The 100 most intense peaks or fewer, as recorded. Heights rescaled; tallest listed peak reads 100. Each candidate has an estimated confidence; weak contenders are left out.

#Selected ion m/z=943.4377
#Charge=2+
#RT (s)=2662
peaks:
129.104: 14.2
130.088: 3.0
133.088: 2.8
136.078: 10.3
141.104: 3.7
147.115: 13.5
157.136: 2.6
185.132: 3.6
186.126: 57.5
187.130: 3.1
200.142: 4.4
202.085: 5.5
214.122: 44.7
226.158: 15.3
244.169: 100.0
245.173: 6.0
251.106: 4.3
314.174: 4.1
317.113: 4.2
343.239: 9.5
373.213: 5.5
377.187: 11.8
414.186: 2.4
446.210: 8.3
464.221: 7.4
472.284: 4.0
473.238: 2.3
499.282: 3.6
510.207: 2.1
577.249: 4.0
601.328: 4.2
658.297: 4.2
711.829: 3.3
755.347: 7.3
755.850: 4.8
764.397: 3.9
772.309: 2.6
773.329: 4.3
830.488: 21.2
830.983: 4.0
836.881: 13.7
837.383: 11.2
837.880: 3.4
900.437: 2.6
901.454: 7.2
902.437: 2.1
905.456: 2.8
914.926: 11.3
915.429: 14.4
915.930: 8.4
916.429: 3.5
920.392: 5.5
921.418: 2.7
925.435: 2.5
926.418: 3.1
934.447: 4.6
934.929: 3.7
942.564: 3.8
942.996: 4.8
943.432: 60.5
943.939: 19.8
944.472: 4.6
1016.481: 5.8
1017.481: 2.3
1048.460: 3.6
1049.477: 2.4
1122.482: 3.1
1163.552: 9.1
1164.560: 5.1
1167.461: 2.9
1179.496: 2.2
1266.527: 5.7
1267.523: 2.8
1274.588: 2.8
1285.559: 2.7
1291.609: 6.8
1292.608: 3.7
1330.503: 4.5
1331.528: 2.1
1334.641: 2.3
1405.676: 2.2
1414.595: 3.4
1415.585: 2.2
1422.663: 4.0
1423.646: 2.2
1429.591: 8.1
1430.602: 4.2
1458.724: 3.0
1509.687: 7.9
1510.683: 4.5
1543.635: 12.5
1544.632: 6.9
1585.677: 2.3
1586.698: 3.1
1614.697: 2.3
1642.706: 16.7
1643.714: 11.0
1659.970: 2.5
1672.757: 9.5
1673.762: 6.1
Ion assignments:
147.115: y1 +K
244.169: y2 +P
343.239: y3 +V
472.284: y4 +E
601.328: y5 +E
764.397: y6 +Y
901.454: y7 +H
1016.481: y8 +D
1163.552: y9 +F
1291.609: y10 +Q
1422.663: y11 +M
711.829: y11^2
1509.687: y12 +S
755.347: y12^2
1672.757: y13 +Y
836.881: y13^2
214.122: b2 +[Carbamidomethyl]-GV
377.187: b3 +Y
464.221: b4 +S
1122.482: b9
1285.559: b10 +Y
1414.595: b11 +E
1543.635: b12 +E
1642.706: b13 +V
129.104: y1-18
130.088: y1-17
226.158: y2-18
1274.588: y10-17
446.210: b4-18
577.249: b5-18
186.126: a2
934.929: p-17^2
943.432: p^2
251.106: internal YS
510.207: internal YSMQ
136.078: Y immonium
187.130: a2+i
245.173: y2+i
755.850: y12^2+i
837.383: y13^2+i
837.880: y13^2+2i
943.939: p^2+i
1017.481: y8+i
1164.560: y9+i
1292.608: y10+i
1510.683: y12+i
1544.632: b12+i
1643.714: b13+i
1673.762: y13+i
Candidate: [Carbamidomethyl]-GVYSMQFDHYEEVPK (prob. 65%)
Measured neutral mass: 1884.861 Da

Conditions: Recorded for this sample: material: bacterial cells; medium: meat simulation medium; time: exponential growth phase. The enzyme used for digestion was trypsin. For these measurements the instrument was Q Exactive HF-X and fragmentation was done by HCD.